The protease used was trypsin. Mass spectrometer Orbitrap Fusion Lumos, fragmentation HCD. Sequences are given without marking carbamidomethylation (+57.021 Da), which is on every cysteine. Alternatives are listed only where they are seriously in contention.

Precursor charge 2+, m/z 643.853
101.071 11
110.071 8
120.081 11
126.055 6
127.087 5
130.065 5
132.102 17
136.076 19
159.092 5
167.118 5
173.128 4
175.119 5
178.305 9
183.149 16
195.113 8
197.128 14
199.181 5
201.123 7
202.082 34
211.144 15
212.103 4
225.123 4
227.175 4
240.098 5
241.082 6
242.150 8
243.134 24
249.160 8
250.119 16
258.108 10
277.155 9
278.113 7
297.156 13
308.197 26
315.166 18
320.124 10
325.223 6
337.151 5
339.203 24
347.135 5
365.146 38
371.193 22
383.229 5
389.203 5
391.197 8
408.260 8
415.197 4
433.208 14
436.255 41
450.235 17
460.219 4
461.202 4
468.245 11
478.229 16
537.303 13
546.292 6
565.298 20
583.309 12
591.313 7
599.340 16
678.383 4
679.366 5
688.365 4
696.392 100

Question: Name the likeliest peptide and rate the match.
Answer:
  ISNYLPPLQEL	very strong

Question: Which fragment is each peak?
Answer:
- Imm-Q, 101.07
- y1, 132.10
- Imm-Y, 136.08
- a2, 173.13
- b2, 201.12
- y2-18, 243.13
- b3-18, 297.16
- internal LPP, 308.20
- b3, 315.17
- internal PLQ, 339.20
- internal SNY-18, 347.14
- internal SNY, 365.15
- y3-18, 371.19
- y3, 389.20
- internal NYL, 391.20
- internal PPLQ, 436.26
- a4, 450.24
- b4-18, 460.22
- b4-17, 461.20
- internal PLQE, 468.25
- b4, 478.23
- internal PPLQE, 565.30
- b5, 591.31
- y5, 599.34
- y6-18, 678.38
- y6-17, 679.37
- b6, 688.37
- y6, 696.39

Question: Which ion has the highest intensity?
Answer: What appears at m/z 696.392 is y6, namely the last 6 residues (PPLQEL), charge 1+.

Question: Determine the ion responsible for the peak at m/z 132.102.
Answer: What appears at m/z 132.102 is y1, namely the last residue (L), charge 1+.